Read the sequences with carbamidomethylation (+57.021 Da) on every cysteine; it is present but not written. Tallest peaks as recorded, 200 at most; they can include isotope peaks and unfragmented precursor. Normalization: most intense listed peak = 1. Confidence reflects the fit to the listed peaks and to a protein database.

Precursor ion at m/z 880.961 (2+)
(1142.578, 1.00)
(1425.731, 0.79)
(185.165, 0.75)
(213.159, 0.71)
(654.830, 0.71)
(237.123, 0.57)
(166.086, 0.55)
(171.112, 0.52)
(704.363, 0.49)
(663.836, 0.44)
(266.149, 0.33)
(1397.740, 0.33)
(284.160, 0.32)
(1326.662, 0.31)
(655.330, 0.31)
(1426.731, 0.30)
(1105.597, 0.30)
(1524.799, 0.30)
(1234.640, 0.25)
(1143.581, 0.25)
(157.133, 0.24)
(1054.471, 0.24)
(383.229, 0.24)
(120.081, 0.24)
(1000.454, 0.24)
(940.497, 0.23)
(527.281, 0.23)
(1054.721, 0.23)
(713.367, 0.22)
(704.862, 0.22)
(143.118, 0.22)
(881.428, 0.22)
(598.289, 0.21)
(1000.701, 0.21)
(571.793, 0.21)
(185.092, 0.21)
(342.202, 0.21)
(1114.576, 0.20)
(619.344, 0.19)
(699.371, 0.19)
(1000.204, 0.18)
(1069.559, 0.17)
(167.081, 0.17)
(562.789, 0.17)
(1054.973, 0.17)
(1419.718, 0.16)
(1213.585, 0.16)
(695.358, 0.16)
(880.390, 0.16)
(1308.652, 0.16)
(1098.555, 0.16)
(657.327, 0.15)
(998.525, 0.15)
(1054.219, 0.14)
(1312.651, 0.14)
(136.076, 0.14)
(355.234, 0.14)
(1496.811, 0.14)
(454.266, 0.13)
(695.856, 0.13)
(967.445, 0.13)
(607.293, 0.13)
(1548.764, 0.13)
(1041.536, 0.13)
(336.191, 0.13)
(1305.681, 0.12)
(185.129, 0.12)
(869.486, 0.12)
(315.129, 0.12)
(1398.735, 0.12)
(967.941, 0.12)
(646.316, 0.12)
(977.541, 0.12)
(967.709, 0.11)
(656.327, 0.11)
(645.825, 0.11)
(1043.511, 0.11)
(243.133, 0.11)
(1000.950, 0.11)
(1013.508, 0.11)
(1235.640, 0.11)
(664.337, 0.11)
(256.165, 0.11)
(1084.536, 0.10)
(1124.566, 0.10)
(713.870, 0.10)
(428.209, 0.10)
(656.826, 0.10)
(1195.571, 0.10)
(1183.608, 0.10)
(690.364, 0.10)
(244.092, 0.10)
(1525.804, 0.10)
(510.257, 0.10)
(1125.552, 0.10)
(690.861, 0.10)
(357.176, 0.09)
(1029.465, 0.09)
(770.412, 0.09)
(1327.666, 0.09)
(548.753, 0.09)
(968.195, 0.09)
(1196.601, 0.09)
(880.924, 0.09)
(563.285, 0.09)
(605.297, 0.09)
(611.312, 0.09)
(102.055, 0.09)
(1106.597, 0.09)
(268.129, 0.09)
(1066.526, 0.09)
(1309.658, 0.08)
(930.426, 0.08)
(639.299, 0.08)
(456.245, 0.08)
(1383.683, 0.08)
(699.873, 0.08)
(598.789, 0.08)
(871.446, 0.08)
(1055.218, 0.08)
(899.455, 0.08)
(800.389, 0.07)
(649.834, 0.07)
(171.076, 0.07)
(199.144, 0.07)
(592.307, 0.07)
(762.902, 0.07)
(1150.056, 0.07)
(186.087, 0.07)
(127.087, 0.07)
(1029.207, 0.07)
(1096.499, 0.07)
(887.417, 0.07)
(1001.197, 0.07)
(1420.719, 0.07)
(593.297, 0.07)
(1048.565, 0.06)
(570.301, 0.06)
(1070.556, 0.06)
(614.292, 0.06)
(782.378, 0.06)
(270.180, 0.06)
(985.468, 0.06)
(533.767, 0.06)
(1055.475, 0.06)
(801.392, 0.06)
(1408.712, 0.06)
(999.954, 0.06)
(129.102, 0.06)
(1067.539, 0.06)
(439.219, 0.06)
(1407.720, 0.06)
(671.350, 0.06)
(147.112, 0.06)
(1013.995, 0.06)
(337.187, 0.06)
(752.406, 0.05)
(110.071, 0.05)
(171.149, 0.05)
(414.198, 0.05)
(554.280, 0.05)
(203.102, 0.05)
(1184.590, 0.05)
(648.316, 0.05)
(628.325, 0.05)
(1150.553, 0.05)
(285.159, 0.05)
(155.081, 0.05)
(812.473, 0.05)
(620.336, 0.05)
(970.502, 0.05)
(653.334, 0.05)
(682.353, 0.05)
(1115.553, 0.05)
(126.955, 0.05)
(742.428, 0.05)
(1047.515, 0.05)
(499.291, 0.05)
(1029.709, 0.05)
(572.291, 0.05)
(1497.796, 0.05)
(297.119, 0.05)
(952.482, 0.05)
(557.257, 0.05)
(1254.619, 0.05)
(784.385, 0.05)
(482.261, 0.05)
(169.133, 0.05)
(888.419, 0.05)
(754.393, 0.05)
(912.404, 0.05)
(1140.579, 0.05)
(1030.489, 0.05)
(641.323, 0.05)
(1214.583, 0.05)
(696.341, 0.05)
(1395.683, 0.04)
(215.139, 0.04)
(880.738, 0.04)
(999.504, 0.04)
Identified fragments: y1 at 166.086; y2 at 237.123; y3 at 336.191; y6 at 619.344; y9 at 977.541; y11 at 1105.597; y12 at 1234.640; y13 at 1305.681; y14 at 1419.718; y15 at 1548.764; b2 at 213.159; b3 at 342.202; b4 at 456.245; b5 at 527.281; b8 at 784.385; b10 at 1041.536; b11 at 1142.578; b11++ at 571.793; b13 at 1326.662; b13++ at 663.836; b14 at 1425.731; b14++ at 713.367; b15 at 1524.799; b15++ at 762.902; b4-NH3 at 439.219; b5-NH3 at 510.257; b6-NH3 at 639.299; b11-H2O at 1124.566; b11-NH3 at 1125.552; b11-H2O++ at 562.789; b12-H2O++ at 611.312; b13-H2O at 1308.652; b13-H2O++ at 654.830; b14-H2O at 1407.720; b14-NH3 at 1408.712; b14-H2O++ at 704.363; b15-NH3++ at 754.393; a2 at 185.165; a5 at 499.291; a14 at 1397.740; a15 at 1496.811; int VA-CO at 143.118; int PS-H2O at 167.081; int VA at 171.112; int VV-CO at 171.149; int PS at 185.092; int NA at 186.087; int VV at 199.144; int TT at 203.102; int LE-CO at 215.139; int LE at 243.133; int EN at 244.092; int PSV-H2O at 266.149; int VVA at 270.180; int PSV at 284.160; int ENA-H2O at 297.119; int ENA at 315.129; int LEN at 357.176; int PSVV at 383.229; int PSVVA at 454.266; imm E at 102.055; imm F at 120.081; b11++ 13C at 572.291; b13-H2O++ 13C at 655.330; b13++ 13C at 664.337; b14-H2O++ 13C at 704.862; b14++ 13C at 713.870; y11 13C at 1106.597; b11 13C at 1143.581; y12 13C at 1235.640; b13-H2O 13C at 1309.658; b13 13C at 1327.666; a14 13C at 1398.735; y14 13C at 1420.719; b14 13C at 1426.731; b15 13C at 1525.804
Proposed peptide: VLENAEGARTTPSVVAF
Chance of being right: 99%
Could also be: none
PTMs: none
Elemental formula: C77H125N21O26
Theoretical neutral mass: 1759.9105 Da
Intensity explained: 58%
Cleavages seen: 12 of 16
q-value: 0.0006
Protein: Stress-70 protein, mitochondrial (HSPA9, P38646)
Species: Homo sapiens
Measured neutral mass: 1759.907 Da
Stretches of unproven order: V1-L2, G7-A8, R9-T10, P12-S13

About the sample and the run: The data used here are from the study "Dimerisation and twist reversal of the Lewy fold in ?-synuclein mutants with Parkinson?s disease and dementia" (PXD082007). The sample comes from Homo sapiens. Sample conditions: material: brain; extract: sarkosyl-insoluble fraction; method: label-free LC-MS/MS, Q Exactive Plus. The peptides result from digestion with trypsin. MS/MS fragmentation: HCD.